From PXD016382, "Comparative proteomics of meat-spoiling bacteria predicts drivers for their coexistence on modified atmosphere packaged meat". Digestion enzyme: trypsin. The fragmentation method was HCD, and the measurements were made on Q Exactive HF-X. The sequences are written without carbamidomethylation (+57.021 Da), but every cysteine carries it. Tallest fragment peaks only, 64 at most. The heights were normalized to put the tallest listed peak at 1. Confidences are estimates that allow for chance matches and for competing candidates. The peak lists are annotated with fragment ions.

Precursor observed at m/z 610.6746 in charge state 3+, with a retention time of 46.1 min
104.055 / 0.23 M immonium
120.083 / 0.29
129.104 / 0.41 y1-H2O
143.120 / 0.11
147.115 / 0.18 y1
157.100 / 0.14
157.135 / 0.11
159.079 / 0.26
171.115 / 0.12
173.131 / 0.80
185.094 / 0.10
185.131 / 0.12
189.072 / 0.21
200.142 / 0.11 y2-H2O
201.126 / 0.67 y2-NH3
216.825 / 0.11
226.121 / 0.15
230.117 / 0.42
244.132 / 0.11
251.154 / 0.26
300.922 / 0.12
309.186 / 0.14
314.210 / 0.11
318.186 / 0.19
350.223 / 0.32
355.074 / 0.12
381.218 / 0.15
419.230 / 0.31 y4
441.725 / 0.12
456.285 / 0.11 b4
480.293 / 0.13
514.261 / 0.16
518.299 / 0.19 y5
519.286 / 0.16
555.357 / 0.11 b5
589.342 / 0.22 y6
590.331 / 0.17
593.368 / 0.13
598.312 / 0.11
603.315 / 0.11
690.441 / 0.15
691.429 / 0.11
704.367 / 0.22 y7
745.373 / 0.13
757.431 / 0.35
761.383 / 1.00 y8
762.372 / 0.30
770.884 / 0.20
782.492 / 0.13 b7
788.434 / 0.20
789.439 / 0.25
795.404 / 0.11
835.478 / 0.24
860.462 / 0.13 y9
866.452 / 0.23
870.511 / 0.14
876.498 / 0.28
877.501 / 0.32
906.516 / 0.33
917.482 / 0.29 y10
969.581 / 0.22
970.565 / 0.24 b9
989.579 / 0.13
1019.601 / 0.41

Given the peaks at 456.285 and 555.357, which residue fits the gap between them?
Subtraction gives 99.072, which matches the residue mass of valine (V) (99.068).

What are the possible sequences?
1) VDKIVINMGVGDAVSNAK: confident, 99%

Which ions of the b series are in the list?
b4, b5, b7 and b9.

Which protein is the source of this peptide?
Large ribosomal subunit protein uL5 (rplE, A0A2R7ZU81, Carnobacterium divergens), residues 31 to 48; the same sequence is also encoded elsewhere (other genes: 1).

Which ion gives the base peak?
m/z 761.383 is assigned as y8, that is, the last 8 residues (GDAVSNAK), charge 1+.

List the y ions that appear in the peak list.
y1, y4, y5, y6, y7, y8, y9 and y10.